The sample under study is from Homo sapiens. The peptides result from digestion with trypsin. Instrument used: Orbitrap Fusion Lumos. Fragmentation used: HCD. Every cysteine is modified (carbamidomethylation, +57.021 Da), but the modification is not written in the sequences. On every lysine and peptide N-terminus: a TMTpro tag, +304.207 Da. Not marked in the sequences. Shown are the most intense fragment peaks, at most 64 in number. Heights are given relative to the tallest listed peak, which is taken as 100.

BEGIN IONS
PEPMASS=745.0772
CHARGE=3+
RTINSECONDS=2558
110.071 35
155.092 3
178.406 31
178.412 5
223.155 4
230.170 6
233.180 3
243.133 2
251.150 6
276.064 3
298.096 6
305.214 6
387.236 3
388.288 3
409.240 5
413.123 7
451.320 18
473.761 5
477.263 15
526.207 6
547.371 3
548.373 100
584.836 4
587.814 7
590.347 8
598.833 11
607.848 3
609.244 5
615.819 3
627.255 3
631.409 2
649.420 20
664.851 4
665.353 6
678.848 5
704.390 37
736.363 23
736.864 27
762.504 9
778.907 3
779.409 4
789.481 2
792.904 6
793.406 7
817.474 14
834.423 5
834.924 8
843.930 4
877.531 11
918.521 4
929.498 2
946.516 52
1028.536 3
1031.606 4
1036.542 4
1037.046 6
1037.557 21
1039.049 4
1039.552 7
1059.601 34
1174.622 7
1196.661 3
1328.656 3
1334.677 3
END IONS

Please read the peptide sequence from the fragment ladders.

The precursor has m/z 745.0772 and charge 3+, which gives a neutral mass of 2232.210 Da.

y series (read from the C-terminus; start 19.018, water plus a proton):
y1 451.320: +432.302 = K(+304.21)
y2 548.373: +97.053 = P
y3 649.420: +101.047 = T
y4 762.504: +113.084 = L/I
y5 877.531: +115.027 = D
y6 1037.557: +160.026 = C(+57.02)
y7 1174.622: +137.065 = H
The last y ion falls 1058.60 short of MH+, which corresponds to an unassigned stretch

Stepping through the b ions from the N-terminus, beginning from a proton (1.007):
b2 477.263: +476.256 = a gap consistent with D + G, after taking off the terminal +304.21
b3 590.347: +113.084 = L/I
b4 704.390: +114.043 = N
b5 817.474: +113.084 = L/I
b6 946.516: +129.042 = E
b7 1059.601: +113.085 = L/I
b8 1196.661: +137.060 = H

What the steps support is <gap 476.256>LNLELHCDLTPK; they leave the rest open. L = Leu or Ile.

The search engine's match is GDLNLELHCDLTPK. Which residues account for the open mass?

(+304.21)-GD weighs 476.256, for the gap of 476.256.
Total: 2232.207 Da calculated, 2232.210 Da from the precursor.

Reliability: 0.99
Marked peaks: 110.07 imm. H | 223.16 int LH-CO | 243.13 int LE | 251.15 int LH | 276.06 int CD | 298.10 int HC | 305.21 whole tag | 413.12 int HCD | 451.32 y1 | 477.26 b2 | 526.21 int LHCD | 548.37 y2 | 587.81 y7++ | 590.35 b3 | 598.83 b8++ | 631.41 y3-H2O | 649.42 y3 | 678.85 b9++ | 704.39 b4 | 736.36 b10++ | 736.86 b10++ isotope | 762.50 y4 | 789.48 a5 | 792.90 b11++ | 793.41 b11++ isotope | 817.47 b5 | 834.42 b12-H2O++ | 834.92 b12-H2O++ isotope | 877.53 y5 | 918.52 a6 | 929.50 b6-NH3 | 946.52 b6 | 1031.61 a7 | 1037.56 y6 | 1059.60 b7 | 1174.62 y7 | 1196.66 b8